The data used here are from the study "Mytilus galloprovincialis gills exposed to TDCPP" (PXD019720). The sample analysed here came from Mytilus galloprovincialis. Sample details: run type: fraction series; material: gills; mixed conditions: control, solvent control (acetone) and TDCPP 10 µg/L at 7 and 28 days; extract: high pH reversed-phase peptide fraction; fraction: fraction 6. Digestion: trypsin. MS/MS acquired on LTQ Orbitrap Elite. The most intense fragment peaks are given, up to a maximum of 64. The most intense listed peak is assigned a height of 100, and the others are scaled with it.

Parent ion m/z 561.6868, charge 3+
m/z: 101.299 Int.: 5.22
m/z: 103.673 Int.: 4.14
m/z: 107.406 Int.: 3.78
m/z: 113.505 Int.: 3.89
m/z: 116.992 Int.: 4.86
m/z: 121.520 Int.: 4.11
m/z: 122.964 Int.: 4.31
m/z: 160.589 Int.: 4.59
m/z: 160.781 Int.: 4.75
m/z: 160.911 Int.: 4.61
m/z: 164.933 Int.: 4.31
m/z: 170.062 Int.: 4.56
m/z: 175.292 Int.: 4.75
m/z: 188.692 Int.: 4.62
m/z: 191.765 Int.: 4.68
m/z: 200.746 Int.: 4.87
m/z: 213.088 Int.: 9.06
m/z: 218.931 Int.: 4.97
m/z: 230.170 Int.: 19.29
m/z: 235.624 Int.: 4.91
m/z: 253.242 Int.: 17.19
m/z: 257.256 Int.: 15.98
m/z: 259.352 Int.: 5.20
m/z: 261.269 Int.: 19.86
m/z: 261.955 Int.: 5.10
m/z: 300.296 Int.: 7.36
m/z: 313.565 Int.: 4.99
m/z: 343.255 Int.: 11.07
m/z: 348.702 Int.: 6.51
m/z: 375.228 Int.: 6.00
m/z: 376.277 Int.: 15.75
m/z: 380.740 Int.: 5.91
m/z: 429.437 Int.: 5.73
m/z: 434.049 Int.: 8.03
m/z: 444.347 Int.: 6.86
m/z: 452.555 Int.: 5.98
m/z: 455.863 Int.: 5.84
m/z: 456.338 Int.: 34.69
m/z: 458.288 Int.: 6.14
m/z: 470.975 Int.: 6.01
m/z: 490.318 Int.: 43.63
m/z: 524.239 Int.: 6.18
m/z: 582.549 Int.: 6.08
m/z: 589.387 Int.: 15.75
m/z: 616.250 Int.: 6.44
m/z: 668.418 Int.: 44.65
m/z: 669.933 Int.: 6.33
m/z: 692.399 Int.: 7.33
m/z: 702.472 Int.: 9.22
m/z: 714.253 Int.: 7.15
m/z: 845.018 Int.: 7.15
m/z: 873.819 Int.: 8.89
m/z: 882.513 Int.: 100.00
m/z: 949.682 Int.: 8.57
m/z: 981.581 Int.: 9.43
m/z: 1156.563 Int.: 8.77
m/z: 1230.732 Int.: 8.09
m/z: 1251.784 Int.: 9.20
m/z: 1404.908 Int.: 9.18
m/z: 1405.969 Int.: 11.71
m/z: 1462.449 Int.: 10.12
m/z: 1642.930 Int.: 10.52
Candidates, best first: {"[TMT6plex]-ILPDVDVLVNK[TMT6plex]": 0.99}
Modifications: a TMT 6/10/11-plex tag on the N-terminus and a TMT 6/10/11-plex tag on K11 | Chemical formula: C72[13C]8H137N15[15N]2O21 | Calculated monoisotopic mass: 1682.0384 Da | Matched intensity: 47% | Bond coverage: 8 of 10 | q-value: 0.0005 | Source protein: prostaglandin-endoperoxide synthase (MGAL_10B072841, A0A8B6H908) | Precursor neutral mass: 1682.039 Da
Assignments:
mz,ion
213.088,int PD
230.170,intact tag
343.255,b1
376.277,y1
456.338,b2
490.318,y2
589.387,y3
668.418,b4
702.472,y4
882.513,b6
981.581,b7